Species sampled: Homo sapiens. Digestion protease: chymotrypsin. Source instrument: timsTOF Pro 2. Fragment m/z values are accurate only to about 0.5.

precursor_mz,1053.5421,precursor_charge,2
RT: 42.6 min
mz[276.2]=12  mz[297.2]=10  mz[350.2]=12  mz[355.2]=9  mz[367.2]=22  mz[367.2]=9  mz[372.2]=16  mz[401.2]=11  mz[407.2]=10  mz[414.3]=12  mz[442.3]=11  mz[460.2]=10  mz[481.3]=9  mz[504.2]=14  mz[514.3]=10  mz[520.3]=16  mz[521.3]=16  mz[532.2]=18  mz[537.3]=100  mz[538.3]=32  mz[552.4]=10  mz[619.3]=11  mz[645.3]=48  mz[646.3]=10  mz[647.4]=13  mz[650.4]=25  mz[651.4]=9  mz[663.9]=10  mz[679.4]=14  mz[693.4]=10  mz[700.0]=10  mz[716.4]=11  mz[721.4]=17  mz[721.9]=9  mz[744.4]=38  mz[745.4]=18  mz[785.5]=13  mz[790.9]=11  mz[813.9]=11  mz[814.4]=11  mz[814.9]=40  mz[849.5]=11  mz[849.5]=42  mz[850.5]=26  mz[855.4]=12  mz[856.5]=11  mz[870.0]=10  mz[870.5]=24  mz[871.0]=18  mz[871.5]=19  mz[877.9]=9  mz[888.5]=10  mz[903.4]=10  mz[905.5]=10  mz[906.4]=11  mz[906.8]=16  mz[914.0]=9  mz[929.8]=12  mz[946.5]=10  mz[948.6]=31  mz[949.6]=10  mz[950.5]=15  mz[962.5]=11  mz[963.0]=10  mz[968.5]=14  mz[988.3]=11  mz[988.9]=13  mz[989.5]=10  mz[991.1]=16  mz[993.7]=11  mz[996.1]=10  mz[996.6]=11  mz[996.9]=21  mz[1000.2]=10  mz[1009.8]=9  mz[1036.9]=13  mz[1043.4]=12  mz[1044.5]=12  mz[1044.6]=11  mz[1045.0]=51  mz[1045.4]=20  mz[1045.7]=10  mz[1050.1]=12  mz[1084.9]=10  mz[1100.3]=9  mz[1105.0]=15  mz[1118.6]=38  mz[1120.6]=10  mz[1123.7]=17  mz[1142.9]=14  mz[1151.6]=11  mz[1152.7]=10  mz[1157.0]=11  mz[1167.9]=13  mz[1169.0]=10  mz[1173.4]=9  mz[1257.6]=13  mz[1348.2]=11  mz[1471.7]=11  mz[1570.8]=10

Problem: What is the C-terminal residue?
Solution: Phenylalanine, symbol F.

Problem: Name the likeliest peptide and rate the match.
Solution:
1. AAMEELVDEGLVKAIGISNF, high

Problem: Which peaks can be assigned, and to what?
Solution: 537.3 (y5) | 1045.0 (p-H2O++) | 645.3 (b6) | 849.5 (y8) | 744.4 (b7) | 1118.6 (y11) | 538.3 (y5 iso1) | 948.6 (y9) | 850.5 (y8 iso1) | 650.4 (y6) | 367.2 (y3) | 1045.4 (b10) | 745.4 (b7 iso1) | 532.2 (b5) | 721.4 (y7) | 520.3 (y5-NH3) | 504.2 (a5) | 1257.6 (b12) | 350.2 (y3-NH3) | 988.3 (b9) | 716.4 (a7) | 514.3 (b5-H2O) | 646.3 (b6 iso1) | 949.6 (y9 iso1) | 651.4 (y6 iso1)

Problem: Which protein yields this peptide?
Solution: Aldo-keto reductase family 1 member B1 (AKR1B1, P15121), residues 143 to 162.

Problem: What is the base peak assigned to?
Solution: The m/z 537.3 peak is y5, meaning the last 5 residues (GISNF), charge 1+.

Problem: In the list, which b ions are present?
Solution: b5, b6, b7, b9, b10 and b12.

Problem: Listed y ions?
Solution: y3, y5, y6, y7, y8, y9 and y11.